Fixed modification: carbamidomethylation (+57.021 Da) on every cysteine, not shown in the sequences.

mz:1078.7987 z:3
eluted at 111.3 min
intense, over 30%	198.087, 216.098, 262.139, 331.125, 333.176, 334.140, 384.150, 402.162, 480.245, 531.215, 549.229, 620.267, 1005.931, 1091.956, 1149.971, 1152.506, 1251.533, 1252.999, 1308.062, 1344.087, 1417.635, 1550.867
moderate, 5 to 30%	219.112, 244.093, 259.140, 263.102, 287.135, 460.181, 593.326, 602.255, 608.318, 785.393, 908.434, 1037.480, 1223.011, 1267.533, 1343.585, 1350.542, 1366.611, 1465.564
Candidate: ASGADFALGFDGDGDRCGVVDDEGEEIFADK
Probability: 99%
Modifications: only the fixed ones; Elemental formula: C136H200N36O54S; Protein match: Phosphomannomutase/phosphoglucomutase (algC, Q5LUV6); Position in protein: 248-278; Organism: Ruegeria pomeroyi; Stretches of unproven order: A1-G3, F10-D11, G12-D13, G14-V19, G24-E26, D30-K31
Identified fragments: b3-H2O (198.087) | b3 (216.098) | int FA (219.112) | int GAD (244.093) | a4 (259.140) | y2 (262.139) | int DF (263.102) | b4 (287.135) | int SGAD (331.125) | y3 (333.176) | int ADF (334.140) | b5-H2O (384.150) | b5 (402.162) | y4 (480.245) | b6-H2O (531.215) | b6 (549.229) | y5 (593.326) | b7-H2O (602.255) | b7 (620.267) | y8 (908.434) | y18²⁺ (1005.931) | y9 (1037.480) | y20²⁺ (1091.956) | y10 (1152.506) | y22²⁺ (1223.011) | y23²⁺ (1251.533) | y11 (1267.533) | y24²⁺ (1308.062) | y25²⁺ (1343.585) | y25²⁺ 13C (1344.087) | y12 (1366.611)

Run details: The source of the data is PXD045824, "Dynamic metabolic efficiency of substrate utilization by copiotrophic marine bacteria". The study's record names Alteromonas macleodii and Ruegeria pomeroyi DSS-3. Recorded for this sample: strain: DSS-3; material: cells; medium: acetate. The proteins underwent trypsin digestion. The measurements were made on Orbitrap Fusion.